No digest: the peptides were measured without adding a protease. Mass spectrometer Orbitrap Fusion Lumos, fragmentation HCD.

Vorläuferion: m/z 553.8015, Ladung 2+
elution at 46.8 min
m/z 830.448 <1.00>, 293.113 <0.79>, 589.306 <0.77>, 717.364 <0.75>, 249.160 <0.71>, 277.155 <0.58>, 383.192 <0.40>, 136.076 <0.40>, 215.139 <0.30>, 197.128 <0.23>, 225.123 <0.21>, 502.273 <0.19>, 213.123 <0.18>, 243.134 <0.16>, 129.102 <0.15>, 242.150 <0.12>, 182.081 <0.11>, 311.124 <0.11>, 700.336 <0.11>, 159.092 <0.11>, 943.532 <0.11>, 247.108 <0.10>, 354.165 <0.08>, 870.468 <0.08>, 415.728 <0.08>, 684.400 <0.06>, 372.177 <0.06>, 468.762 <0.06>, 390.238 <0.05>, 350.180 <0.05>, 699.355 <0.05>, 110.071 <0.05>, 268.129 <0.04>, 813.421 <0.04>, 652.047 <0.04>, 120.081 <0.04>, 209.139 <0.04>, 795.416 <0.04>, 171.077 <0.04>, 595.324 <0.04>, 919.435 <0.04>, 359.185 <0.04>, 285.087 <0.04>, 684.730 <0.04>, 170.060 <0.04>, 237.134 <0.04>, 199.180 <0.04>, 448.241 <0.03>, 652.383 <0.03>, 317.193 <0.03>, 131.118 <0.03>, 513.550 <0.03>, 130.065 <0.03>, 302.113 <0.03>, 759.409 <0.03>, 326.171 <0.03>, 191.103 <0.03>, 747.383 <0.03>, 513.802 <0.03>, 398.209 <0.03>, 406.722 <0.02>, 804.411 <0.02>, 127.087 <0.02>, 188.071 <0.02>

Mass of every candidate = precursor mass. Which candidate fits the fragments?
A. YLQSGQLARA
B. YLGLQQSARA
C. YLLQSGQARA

Answer: C
Matched b and y ion counts: 5 for A, 5 for B and 10 for C.

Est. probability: 0.99
Ions assigned: 136.08: imm Y | 242.15: int(LQ) | 249.16: a2 | 277.16: b2 | 317.19: y3 | 350.18: y7-H2O²⁺ | 359.19: y7²⁺ | 390.24: b3 | 406.72: y8-H2O²⁺ | 415.73: y8²⁺ | 502.27: y5 | 589.31: y6 | 699.36: y7-H2O | 700.34: y7-NH3 | 717.36: y7 | 813.42: y8-NH3 | 830.45: y8 | 943.53: y9